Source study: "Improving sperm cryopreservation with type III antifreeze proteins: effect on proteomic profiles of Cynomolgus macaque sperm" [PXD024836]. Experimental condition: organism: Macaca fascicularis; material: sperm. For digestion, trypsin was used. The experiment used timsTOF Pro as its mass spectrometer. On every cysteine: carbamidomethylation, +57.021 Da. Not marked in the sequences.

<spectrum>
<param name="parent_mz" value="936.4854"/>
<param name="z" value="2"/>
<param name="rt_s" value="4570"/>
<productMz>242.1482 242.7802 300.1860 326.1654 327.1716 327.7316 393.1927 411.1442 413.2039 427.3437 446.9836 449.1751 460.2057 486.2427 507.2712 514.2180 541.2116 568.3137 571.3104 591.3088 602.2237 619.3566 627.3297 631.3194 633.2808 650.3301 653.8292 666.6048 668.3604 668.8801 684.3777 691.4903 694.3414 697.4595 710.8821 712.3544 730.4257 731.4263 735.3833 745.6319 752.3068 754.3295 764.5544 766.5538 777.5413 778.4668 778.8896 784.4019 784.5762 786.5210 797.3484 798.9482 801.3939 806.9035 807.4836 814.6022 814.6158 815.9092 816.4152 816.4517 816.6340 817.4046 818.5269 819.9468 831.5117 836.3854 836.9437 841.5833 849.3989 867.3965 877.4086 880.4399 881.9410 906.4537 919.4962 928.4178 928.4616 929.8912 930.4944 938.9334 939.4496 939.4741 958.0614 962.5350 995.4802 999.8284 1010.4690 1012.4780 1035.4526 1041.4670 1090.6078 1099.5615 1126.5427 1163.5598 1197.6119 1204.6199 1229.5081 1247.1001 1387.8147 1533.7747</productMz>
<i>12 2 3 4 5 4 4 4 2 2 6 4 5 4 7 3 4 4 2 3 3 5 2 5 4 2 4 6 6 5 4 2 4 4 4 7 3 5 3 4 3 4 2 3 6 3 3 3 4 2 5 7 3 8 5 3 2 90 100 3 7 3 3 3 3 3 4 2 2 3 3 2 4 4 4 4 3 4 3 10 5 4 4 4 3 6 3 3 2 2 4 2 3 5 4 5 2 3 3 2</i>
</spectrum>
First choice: LQPDLTDEEVLLLSMR [fairly high]
PTMs: none; Chemical formula: C81H138N20O28S; Monoisotopic mass: 1870.9710 Da; Precursor mass error: -7.9 ppm; Explained intensity: 42%; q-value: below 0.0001; Residues whose order the peaks leave open: L1-Q2, D4-T6, D7-E9, V10-L11, S14-R16
Annotation:
m/z 816.42: y14++ iso1
m/z 815.91: y14++
m/z 242.15: b2
m/z 806.90: y14-H2O++
m/z 668.36: b6
m/z 619.36: y5
m/z 1204.62: y10
m/z 393.19: y3
m/z 831.51: y7
m/z 1533.77: y13
m/z 1041.47: b9